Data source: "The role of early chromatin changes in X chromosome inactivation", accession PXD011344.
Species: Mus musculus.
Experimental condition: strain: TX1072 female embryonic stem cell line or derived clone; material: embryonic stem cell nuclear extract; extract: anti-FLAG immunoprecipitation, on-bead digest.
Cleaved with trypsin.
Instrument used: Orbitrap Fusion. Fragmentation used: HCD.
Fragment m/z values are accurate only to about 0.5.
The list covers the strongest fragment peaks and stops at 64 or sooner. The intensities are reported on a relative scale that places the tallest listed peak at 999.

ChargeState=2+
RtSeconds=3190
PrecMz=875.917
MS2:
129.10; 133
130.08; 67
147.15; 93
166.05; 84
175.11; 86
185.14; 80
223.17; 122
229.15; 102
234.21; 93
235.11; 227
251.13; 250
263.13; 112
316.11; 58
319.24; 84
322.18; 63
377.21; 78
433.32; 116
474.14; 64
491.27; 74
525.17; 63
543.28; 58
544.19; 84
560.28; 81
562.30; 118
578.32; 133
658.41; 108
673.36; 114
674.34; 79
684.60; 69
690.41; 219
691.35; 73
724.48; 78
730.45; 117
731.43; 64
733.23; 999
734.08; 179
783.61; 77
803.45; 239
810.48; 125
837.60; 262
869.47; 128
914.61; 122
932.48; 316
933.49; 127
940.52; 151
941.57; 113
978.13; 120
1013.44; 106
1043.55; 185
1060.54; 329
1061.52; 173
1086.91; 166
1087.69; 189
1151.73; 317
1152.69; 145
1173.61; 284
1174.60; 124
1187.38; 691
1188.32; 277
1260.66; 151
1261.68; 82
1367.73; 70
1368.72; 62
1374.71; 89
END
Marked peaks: y1 +K (147.15); y3 +TA (319.24); y4 +N (433.32); y5 +E (562.30); y6 +Q (690.41); y7 +I (803.45); y8 +E (932.48); y9 +Q (1060.54); y10 +L (1173.61); y11 +S (1260.66); y12 +N (1374.71); b2 +DF (263.13); b3 +N (377.21); b4 +N (491.27); b5 +S (578.32); b6 +L (691.35); b9 +QEI (1061.52); y1-18 (129.10); y5-18 (544.19); b4-17 (474.14); b5-18 (560.28); a2 (235.11); b6-18 or y6-17 (673.36); b9-18 or y9-17 (1043.55); y8+i (933.49); y10+i (1174.60); y11+i (1261.68)
Suggested sequence: DFNNSLQEIQENTAK [very high, 99%]
PTMs: none
Chemical formula: C73H115N21O29
Theoretical neutral mass: 1749.8170 Da
Backbone bonds with an ion: 12 of 14
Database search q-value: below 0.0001
Species: Mus musculus
Observed mass: 1749.819 Da
Order not fixed by the main ion series: D1-F2, T13-A14